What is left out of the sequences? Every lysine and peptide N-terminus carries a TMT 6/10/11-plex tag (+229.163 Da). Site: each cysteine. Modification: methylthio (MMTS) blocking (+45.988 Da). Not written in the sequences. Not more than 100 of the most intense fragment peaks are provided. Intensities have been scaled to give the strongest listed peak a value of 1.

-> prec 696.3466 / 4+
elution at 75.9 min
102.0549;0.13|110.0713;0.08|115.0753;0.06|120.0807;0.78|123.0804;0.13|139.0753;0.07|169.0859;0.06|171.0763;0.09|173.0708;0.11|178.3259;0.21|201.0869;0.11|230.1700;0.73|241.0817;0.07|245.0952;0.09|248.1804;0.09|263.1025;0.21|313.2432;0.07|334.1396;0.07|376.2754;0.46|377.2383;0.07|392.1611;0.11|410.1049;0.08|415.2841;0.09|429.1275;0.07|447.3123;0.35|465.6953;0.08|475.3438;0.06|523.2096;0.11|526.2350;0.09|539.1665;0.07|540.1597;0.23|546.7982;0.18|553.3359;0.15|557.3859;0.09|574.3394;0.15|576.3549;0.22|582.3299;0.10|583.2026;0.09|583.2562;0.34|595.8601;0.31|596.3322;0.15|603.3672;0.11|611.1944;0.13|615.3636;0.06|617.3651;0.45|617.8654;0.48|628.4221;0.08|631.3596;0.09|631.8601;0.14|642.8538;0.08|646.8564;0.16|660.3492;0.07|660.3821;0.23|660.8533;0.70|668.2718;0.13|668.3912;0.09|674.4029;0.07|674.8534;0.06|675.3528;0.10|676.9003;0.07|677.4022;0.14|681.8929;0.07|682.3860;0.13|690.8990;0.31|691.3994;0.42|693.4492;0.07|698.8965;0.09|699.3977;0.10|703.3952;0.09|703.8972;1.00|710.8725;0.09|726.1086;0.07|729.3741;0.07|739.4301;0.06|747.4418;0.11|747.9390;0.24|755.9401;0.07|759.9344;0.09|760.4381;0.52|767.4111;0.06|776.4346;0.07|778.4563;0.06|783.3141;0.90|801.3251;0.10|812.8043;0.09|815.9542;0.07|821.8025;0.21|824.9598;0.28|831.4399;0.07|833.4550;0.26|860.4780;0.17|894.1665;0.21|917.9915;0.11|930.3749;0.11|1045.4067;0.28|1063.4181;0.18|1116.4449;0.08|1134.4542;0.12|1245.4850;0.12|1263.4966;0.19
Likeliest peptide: FCGW[+31.9898]FDAELSEKGAEEAK - strong
Modifications: dioxidation on W4
Calculated mass: 2781.3598 Da
Precursor mass error: -0.9 ppm
Bonds covered: 16 of 17
From protein: Phosphoglycerate mutase 2 (Pgam2, O70250)
Location: 22-39
Taxon: Mus musculus
Stretches of unproven order: A14-E15
Marked peaks: 102.05 is imm E, 120.08 is imm F, 201.09 is internal AE, 230.17 is whole tag, 263.10 is internal FD, 334.14 is internal FDA, 376.28 is y1, 377.24 is b1, 415.28 is internal KG, 447.31 is y2, 526.24 is b2, 574.34 is internal SEK, 576.35 is y3, 583.26 is b3, 595.86 is y7^2, 615.36 is internal EKGA, 631.36 is internal SEKG, 660.38 is y8^2, 703.90 is y9^2, 760.44 is y10^2, 776.43 is y5, 783.31 is b4-H2O, 801.33 is b4, 815.95 is y11-H2O^2, 824.96 is y11^2, 833.46 is y6, 860.48 is y12^2, 917.99 is y13^2, 930.37 is b5-H2O, 1045.41 is b6-H2O, 1063.42 is b6, 1116.44 is b7-H2O, 1134.45 is b7, 1245.49 is b8-H2O, 1263.50 is b8

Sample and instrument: The biological source of the sample is Mus musculus. Recorded for this sample: strain: C57BL/6J; material: quadriceps muscle; extract: TiO2 phosphopeptide enrichment (acetyl-lysine flow-through); sex: male; mixed groups: young, aged, aged + Corylin, pooled reference. Digested with trypsin. Note that the instrument was Orbitrap Fusion Lumos.